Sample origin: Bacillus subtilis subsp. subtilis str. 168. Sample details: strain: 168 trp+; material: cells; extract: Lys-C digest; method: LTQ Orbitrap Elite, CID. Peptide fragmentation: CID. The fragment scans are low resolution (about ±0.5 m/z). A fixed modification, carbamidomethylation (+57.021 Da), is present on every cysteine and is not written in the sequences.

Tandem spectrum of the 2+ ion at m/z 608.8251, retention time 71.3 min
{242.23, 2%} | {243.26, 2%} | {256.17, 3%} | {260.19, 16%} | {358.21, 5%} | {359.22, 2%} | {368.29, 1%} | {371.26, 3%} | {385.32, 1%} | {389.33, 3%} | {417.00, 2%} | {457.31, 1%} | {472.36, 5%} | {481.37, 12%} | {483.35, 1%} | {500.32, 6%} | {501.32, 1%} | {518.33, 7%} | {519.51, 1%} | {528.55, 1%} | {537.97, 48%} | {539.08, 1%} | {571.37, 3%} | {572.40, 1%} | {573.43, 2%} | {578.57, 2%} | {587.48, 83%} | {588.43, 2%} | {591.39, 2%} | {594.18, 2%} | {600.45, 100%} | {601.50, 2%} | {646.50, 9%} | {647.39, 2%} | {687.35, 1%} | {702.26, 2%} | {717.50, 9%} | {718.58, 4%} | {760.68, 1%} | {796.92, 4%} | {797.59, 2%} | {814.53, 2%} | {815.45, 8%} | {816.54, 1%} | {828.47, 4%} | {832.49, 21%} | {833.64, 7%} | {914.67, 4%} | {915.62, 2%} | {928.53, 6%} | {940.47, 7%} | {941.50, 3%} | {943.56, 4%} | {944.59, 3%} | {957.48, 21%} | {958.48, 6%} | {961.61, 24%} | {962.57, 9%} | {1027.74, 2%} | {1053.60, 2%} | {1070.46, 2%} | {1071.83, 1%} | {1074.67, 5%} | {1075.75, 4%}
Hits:
* (carb)-VIEDAKEEIK (prob. 85%)
PTMs: carbamylation on the N-terminus | Formula: C52H89N13O20 | Mass error: +0.8 ppm | Intensity explained: 50% | Cleavages seen: 8 of 9 | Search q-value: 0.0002 | Species: Bacillus subtilis | Precursor neutral mass: 1215.636 Da
What each peak is: 256.17 (b2); 260.19 (y2); 371.26 (y3-H2O); 389.33 (y3); 417.00 (y7 2+); 472.36 (a4); 481.37 (y8 2+); 518.33 (y4); 519.51 (y4 isotope); 537.97 (y9 2+); 571.37 (b5); 572.40 (b5 isotope); 646.50 (y5); 647.39 (y5 isotope); 717.50 (y6); 718.58 (y6 isotope); 814.53 (y7-H2O); 815.45 (y7-NH3); 816.54 (y7-NH3 isotope); 828.47 (b7); 832.49 (y7); 833.64 (y7 isotope); 940.47 (b8-NH3); 941.50 (b8-NH3 isotope); 943.56 (y8-H2O); 957.48 (b8); 958.48 (b8 isotope); 961.61 (y8); 962.57 (y8 isotope); 1074.67 (y9); 1075.75 (y9 isotope)